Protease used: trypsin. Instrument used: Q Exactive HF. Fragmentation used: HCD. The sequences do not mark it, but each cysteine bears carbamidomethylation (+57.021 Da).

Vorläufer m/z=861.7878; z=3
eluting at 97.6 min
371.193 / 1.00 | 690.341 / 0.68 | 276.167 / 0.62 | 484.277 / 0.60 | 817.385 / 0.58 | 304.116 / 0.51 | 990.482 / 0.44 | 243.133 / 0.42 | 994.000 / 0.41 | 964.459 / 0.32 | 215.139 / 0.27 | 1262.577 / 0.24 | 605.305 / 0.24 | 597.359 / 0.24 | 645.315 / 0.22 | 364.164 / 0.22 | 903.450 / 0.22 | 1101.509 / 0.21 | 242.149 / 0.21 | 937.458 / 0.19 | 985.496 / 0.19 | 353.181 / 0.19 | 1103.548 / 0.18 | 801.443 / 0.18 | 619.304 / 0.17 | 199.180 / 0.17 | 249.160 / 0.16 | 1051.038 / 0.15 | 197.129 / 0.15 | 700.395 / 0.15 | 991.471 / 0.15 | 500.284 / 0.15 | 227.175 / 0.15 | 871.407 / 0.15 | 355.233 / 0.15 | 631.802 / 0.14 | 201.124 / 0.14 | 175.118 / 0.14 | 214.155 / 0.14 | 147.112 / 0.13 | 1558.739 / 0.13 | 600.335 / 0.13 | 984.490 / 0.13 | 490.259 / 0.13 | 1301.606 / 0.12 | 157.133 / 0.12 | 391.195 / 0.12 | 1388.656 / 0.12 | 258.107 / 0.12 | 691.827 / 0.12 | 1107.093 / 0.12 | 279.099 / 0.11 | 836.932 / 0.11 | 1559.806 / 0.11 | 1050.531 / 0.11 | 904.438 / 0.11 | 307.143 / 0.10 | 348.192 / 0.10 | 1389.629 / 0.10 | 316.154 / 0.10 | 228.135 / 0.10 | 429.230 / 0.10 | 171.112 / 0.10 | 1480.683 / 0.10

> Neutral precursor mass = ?
In daltons, 2582.342, from (m/z − 1.00728) × 3.

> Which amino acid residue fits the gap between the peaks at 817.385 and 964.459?
The observed gap, 147.074, agrees with the residue mass of phenylalanine (F), 147.068.

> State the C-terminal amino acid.
Lysine, symbol K.

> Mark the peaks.
147.112  y1
307.143  y2
364.164  y3
605.305  y6
817.385  y8
964.459  y9
1101.509  y10
1388.656  y13
937.458  y18^2+
994.000  y19^2+
1050.531  y20^2+
1107.093  y21^2+
243.133  b2
371.193  b3
484.277  b4
597.359  b5
985.496  y19-17^2+
353.181  b3-18
801.443  b15-18^2+
215.139  a2
171.112  int IG
199.180  int LI-28
201.124  int LS
214.155  int QL-28
227.175  int LI
228.135  int GIG
242.149  int QL
258.107  int EQ
355.233  int QLI
429.230  int ILSD
1051.038  y20^2+ iso1

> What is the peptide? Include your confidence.
LEQLILSDIGISSIHFPDAGIGCK (secure)